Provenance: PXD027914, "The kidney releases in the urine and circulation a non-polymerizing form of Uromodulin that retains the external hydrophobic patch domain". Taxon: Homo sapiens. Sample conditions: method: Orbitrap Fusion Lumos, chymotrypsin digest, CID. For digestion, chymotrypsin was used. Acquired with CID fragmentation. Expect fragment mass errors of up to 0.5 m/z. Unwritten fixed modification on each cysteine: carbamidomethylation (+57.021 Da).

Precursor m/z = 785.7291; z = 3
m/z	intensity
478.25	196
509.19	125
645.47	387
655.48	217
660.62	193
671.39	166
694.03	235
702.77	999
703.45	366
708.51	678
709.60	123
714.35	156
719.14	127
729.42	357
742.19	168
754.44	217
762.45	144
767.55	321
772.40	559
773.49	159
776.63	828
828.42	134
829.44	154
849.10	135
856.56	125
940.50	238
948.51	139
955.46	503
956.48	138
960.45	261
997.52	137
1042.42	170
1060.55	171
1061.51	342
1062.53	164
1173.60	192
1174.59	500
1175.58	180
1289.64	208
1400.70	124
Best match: ILSDETLPAPEFSPEPESGRAL (confidence 0.90)
PTMs: none
Share of listed intensity explained: 32%
Cleavages seen: 6 of 21
Protein's organism: Homo sapiens
Measured neutral mass: 2354.165 Da
Residues whose order the peaks leave open: I1-T6, P8-A9, P10-F12, P14-E15, P16-L22
Fragment annotation:
708.51 → y13(2+)
772.40 → b7
955.46 → y9
729.42 → y7
940.50 → b9
754.44 → b7-H2O
478.25 → y9(2+)
1042.42 → y10
773.49 → b7 M+1
956.48 → y9 M+1
849.10 → y16(2+)
1400.70 → b13